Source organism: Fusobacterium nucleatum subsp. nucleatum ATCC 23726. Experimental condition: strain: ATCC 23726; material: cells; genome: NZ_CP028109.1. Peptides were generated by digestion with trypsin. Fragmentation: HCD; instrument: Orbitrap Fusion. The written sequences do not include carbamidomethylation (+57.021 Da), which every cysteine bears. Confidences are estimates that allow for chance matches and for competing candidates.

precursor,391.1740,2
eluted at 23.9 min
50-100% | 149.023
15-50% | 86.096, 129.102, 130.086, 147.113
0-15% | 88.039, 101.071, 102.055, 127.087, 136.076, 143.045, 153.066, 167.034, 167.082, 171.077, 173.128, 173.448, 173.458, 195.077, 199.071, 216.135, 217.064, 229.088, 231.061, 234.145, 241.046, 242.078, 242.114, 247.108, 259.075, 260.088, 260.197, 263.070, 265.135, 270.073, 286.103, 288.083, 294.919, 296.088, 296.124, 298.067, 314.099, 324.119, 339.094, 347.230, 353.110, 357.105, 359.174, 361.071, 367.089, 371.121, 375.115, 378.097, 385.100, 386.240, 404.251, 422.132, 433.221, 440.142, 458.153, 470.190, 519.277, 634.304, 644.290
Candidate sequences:
#1 M[Oxidation]DDGSIK (prob. 50%)
#2 M[Oxidation]DDGSLK (prob. 50%)
The sequence fits with Ile and with Leu.
Fragment ions, assuming the first: y1 +K 147.113, y2 +I 260.197, y3 +S 347.230, y4 +G 404.251, y5 +D 519.277, y6 +D 634.304, b2 +M[Oxidation]D 263.070, b3 +D 378.097, y1-H2O 129.102, y1-NH3 130.086, y4-H2O 386.240, b2-CH4SO 199.071, b3-CH4SO 314.099, b4-CH4SO 371.121, b5-CH4SO 458.153, precursor-CH4SO^2+ 359.174, int(DGS-H2O) 242.078, int(DGS) 260.088, int(DDG) 288.083, int(DDGS) 375.115, imm(L/I) 86.096, imm(D) 88.039